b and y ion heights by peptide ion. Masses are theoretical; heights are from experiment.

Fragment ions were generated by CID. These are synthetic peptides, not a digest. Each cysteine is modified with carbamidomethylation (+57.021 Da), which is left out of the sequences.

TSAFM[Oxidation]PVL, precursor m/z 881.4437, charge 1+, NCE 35
{328.223, 22.5} = y(3);{407.193, 7.5} = b(4);{475.258, 31.2} = y(4)
{554.228, 100.0} = b(5);{622.327, 15.0} = y(5);{651.281, 5.0} = b(6)
{693.364, 10.0} = y(6);{750.349, 100.0} = b(7)

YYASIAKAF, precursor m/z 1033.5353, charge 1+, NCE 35
{327.134, 2.0} = b(2);{365.218, 5.0} = y(3);{398.171, 5.0} = b(3)
{436.255, 8.0} = y(4);{485.203, 2.0} = b(4);{549.340, 2.0} = y(5)
{598.287, 5.0} = b(5);{636.372, 3.0} = y(6);{669.324, 8.0} = b(6)
{707.409, 4.0} = y(7);{797.419, 12.0} = b(7);{868.456, 100.0} = b(8)

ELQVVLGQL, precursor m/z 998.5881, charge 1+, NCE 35
{371.193, 2.0} = b(3);{470.261, 4.0} = b(4);{529.334, 7.0} = y(5)
{569.329, 31.0} = b(5);{628.403, 3.0} = y(6);{682.413, 52.0} = b(6)
{739.435, 38.0} = b(7);{756.461, 5.0} = y(7);{867.493, 100.0} = b(8)
{869.545, 2.0} = y(8)

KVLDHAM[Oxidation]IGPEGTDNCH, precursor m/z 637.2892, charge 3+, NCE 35
{228.171, 2.0} = b(2);{297.174, 3.0} = b(5)²⁺;{316.107, 4.0} = y(2)
{323.616, 2.0} = y(5)²⁺;{332.692, 5.0} = b(6)²⁺;{341.255, 5.0} = b(3)
{406.210, 26.0} = b(7)²⁺;{416.648, 4.0} = y(7)²⁺;{430.150, 23.0} = y(3)
{456.282, 30.0} = b(4);{462.752, 21.0} = b(8)²⁺;{465.175, 100.0} = y(8)²⁺
{491.263, 92.0} = b(9)²⁺;{493.685, 25.0} = y(9)²⁺;{539.789, 7.0} = b(10)²⁺
{545.177, 12.0} = y(4);{550.227, 17.0} = y(10)²⁺;{593.341, 12.0} = b(5)
{604.311, 61.0} = b(11)²⁺;{623.745, 7.0} = y(11)²⁺;{646.225, 12.0} = y(5)
{659.264, 7.0} = y(12)²⁺;{664.378, 8.0} = b(6);{683.345, 10.0} = b(13)²⁺
{703.246, 66.0} = y(6);{727.793, 23.0} = y(13)²⁺;{740.859, 24.0} = b(14)²⁺
{785.306, 19.0} = y(14)²⁺;{797.880, 8.0} = b(15)²⁺;{811.413, 17.0} = b(7)
{832.289, 16.0} = y(7);{841.849, 44.0} = y(15)²⁺;{877.895, 29.0} = b(16)²⁺
{891.383, 68.0} = y(16)²⁺;{924.497, 23.0} = b(8);{929.342, 80.0} = y(8)
{981.519, 38.0} = b(9);{986.363, 44.0} = y(9);{1099.447, 11.0} = y(10)
{1246.483, 1.0} = y(11)